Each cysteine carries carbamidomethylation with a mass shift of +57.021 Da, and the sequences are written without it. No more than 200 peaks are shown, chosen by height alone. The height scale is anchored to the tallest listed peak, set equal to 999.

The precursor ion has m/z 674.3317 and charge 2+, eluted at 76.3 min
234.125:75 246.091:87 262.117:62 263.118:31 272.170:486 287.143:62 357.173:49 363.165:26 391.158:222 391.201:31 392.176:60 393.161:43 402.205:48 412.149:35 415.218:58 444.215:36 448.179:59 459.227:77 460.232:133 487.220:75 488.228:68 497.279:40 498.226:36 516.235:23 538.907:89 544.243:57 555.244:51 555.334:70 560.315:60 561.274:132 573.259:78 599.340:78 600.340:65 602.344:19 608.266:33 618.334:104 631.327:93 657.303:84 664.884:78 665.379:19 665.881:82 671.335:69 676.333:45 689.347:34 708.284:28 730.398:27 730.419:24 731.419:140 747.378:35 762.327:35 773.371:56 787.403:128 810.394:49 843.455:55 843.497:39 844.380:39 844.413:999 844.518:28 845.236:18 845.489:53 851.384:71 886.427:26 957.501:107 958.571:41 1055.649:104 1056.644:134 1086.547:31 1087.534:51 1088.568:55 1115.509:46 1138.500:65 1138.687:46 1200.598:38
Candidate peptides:
#1 FNEIGLTEGDPR [99%]
Formula: C58H90N16O21
Theoretical neutral mass: 1346.6466 Da
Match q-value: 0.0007
Neutral mass: 1346.649 Da
Specificity: one end was not made by the enzyme
Residues whose order the peaks leave open: L6-T7, G9-D10, P11-R12
Fragment annotation:
  844.413 y8
  272.170 y2
  391.158 b3
  561.274 b5
  787.403 y7
  957.501 y9
  573.259 y5
  234.125 a2
  487.220 b4-17
  262.117 b2
  544.243 b5-17
  555.244 y5-18
  357.173 internal-NEI
  1200.598 y11
  444.215 y4
  1086.547 y10
  363.165 a3
  886.427 b8-18

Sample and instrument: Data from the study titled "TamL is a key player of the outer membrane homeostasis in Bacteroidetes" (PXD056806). Species sampled: Flavobacterium johnsoniae. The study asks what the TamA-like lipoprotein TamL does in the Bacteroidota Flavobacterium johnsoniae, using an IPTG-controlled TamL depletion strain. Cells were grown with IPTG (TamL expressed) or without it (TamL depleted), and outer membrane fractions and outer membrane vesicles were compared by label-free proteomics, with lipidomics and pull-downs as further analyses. Experimental condition: medium: CYE medium. Proteolysis: trypsin. Mass spectrometer used: timsTOF Pro.